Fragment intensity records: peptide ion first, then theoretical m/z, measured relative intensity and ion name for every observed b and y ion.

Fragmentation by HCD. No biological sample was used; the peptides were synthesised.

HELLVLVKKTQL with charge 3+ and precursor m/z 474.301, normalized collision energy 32
* 132.102 / 17 = y1
* 260.160 / 3 = y2
* 267.109 / 31 = b2
* 296.676 / 3 = b5 2+
* 309.203 / 1 = y5 2+
* 353.218 / 2 = b6 2+
* 358.737 / 12 = y6 2+
* 361.208 / 6 = y3
* 380.193 / 36 = b3
* 402.753 / 1 = b7 2+
* 415.279 / 9 = y7 2+
* 464.813 / 5 = y8 2+
* 489.303 / 20 = y4
* 493.277 / 100 = b4
* 521.355 / 3 = y9 2+
* 530.847 / 4 = b9 2+
* 577.897 / 4 = y10 2+
* 581.371 / 4 = b10 2+
* 592.345 / 100 = b5
* 617.398 / 50 = y5
* 642.419 / 7 = y11 2+
* 645.401 / 4 = b11 2+
* 705.429 / 33 = b6
* 716.466 / 39 = y6
* 804.498 / 7 = b7
* 829.551 / 17 = y7
* 928.619 / 3 = y8

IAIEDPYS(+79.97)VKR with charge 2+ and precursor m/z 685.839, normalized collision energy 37
* 175.119 / 40 = y1
* 185.128 / 100 = b2
* 298.213 / 20 = b3
* 303.214 / 9 = y2
* 402.282 / 12 = y3
* 415.202 / 11 = y6 2+
* 542.282 / 4 = b5
* 569.281 / 4 = y4
* 829.397 / 26 = y6

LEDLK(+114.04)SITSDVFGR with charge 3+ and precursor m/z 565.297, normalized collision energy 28
* 175.119 / 5 = y1
* 232.140 / 10 = y2
* 243.134 / 38 = b2
* 340.672 / 3 = y6 2+
* 358.161 / 22 = b3
* 379.209 / 32 = y3
* 391.196 / 5 = y7 2+
* 471.245 / 20 = b4
* 478.277 / 28 = y4
* 507.777 / 5 = b8 2+
* 593.304 / 39 = y5
* 612.323 / 23 = y10 2+
* 668.865 / 8 = y11 2+
* 680.336 / 69 = y6
* 713.383 / 12 = b5
* 726.378 / 27 = y12 2+
* 781.384 / 100 = y7
* 790.899 / 12 = y13 2+
* 800.415 / 14 = b6
* 894.468 / 12 = y8
* 913.499 / 11 = b7
* 981.500 / 32 = y9
* 1014.547 / 3 = b8
* 1216.606 / 4 = b10

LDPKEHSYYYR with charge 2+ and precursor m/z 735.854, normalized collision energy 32
* 175.119 / 4 = y1
* 229.118 / 2 = b2
* 338.182 / 2 = y2
* 444.704 / 3 = y6 2+
* 501.246 / 2 = y3
* 509.225 / 3 = y7 2+
* 573.272 / 11 = y8 2+
* 583.309 / 2 = b5
* 621.799 / 100 = y9 2+
* 664.309 / 4 = y4
* 679.312 / 2 = y10 2+
* 751.341 / 13 = y5
* 888.400 / 21 = y6
* 1017.442 / 21 = y7
* 1145.537 / 4 = y8
* 1242.590 / 4 = y9

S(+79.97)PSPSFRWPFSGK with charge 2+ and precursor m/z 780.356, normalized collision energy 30
* 147.113 / 6 = y1
* 204.134 / 12 = y2
* 265.058 / 15 = b2
* 291.166 / 18 = y3
* 352.090 / 7 = b3
* 438.235 / 2 = y4
* 535.287 / 18 = y5
* 604.814 / 70 = y10 2+
* 648.330 / 38 = y11 2+
* 696.857 / 100 = y12 2+
* 721.367 / 8 = y6
* 839.345 / 2 = b7
* 877.468 / 5 = y7
* 1024.536 / 4 = y8
* 1111.568 / 4 = y9
* 1208.621 / 36 = y10
* 1269.545 / 3 = b10
* 1295.653 / 3 = y11

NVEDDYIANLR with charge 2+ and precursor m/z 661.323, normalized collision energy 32
* 175.119 / 10 = y1
* 214.119 / 36 = b2
* 288.203 / 5 = y2
* 343.161 / 8 = b3
* 402.246 / 9 = y3
* 473.283 / 35 = y4
* 573.215 / 2 = b5
* 586.367 / 27 = y5
* 749.430 / 36 = y6
* 864.457 / 27 = y7
* 979.484 / 47 = y8
* 1108.527 / 100 = y9